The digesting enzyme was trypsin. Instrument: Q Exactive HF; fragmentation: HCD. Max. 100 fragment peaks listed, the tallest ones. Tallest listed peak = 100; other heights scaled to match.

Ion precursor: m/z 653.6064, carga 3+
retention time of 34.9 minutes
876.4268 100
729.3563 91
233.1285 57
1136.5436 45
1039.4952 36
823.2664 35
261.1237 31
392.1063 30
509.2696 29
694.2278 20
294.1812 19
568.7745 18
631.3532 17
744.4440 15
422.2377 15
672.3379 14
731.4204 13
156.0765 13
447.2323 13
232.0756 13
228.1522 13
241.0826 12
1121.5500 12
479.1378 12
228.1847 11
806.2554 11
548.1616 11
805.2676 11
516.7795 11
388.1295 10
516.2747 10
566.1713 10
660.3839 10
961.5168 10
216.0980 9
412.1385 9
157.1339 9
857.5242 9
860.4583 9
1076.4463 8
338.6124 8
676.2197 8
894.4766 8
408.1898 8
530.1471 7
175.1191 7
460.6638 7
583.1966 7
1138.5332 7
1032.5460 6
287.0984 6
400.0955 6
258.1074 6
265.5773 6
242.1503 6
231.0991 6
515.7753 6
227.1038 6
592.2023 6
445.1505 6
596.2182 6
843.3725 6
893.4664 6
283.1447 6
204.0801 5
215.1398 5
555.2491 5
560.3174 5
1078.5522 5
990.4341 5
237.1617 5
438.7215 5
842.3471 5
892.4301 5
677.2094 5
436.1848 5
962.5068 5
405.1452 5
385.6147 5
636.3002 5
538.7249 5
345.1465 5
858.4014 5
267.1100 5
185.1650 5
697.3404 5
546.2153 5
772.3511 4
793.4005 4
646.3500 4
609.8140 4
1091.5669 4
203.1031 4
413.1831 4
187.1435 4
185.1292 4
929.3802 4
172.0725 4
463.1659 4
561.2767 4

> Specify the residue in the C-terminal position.
Lysine, symbol K.

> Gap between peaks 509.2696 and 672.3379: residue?
A gap of 163.0683 fits tyrosine (Y), residue mass 163.0633.

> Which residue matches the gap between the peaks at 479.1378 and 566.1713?
The gap equals 87.0335 and corresponds to serine (S), which has a residue mass of 87.0320.

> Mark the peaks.
294.18 y2 +FK, 422.24 y4 +GA, 509.27 y5 +S, 672.34 y6 +Y, 729.36 y7 +G, 876.43 y8 +F, 438.72 y8^2, 1039.50 y9 +Y, 1136.54 y10 +P, 568.77 y10^2, 232.08 b2 +C[+57.0215]A, 392.11 b3 +C[+57.0215], 479.14 b4 +S, 566.17 b5 +S, 694.23 b6 +Q, 823.27 b7 +E, 548.16 b5-H2O, 676.22 b6-H2O, 677.21 b6-NH3, 805.27 b7-H2O, 204.08 a2, 216.10 int. SQ, 227.10 int. EP, 233.13 int. PY-CO, 258.11 int. QE, 261.12 int. PY, 408.19 int. PYF

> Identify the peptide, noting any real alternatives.
C[+57.0215]AC[+57.0215]SSQEPYFGYSGAFK
Reliability: 99%